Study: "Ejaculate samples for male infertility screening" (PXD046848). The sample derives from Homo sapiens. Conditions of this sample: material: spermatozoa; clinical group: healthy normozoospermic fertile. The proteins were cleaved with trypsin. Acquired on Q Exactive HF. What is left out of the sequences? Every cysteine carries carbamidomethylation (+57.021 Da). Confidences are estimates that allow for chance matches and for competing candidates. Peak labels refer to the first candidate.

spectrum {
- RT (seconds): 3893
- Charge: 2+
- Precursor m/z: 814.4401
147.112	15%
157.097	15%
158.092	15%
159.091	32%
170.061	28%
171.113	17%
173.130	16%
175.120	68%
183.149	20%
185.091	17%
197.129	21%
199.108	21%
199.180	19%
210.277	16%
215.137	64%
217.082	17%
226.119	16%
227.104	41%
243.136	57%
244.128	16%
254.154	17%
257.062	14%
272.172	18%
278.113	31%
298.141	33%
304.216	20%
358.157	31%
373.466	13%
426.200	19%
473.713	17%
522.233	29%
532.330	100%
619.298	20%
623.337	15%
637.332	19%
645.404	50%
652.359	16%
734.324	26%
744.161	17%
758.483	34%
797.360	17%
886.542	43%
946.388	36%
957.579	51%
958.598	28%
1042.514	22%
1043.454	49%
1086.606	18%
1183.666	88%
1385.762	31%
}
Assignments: y1 +R = 175.120, y4 +PFL = 532.330, y5 +L = 645.404, y6 +I = 758.483, y7 +Q = 886.542, y8 +A = 957.579, y9 +E = 1086.606, y10 +P = 1183.666, y12 +DS = 1385.762, b2 +IE = 243.136, b3 +D = 358.157, y1-NH3 = 158.092, a2 = 215.137, internal-SP-CO = 157.097, internal-SP = 185.091, internal-PEAQIL = 652.359
Matches:
1. IEDSPEAQILPFLR	99%
Mods: none
Elemental formula: C74H118N18O23
Monoisotopic mass: 1626.8617 Da
Precursor error: +2.4 ppm
Matched intensity: 48%
Bonds covered: 10 of 13
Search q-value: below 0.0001
Observed mass: 1626.866 Da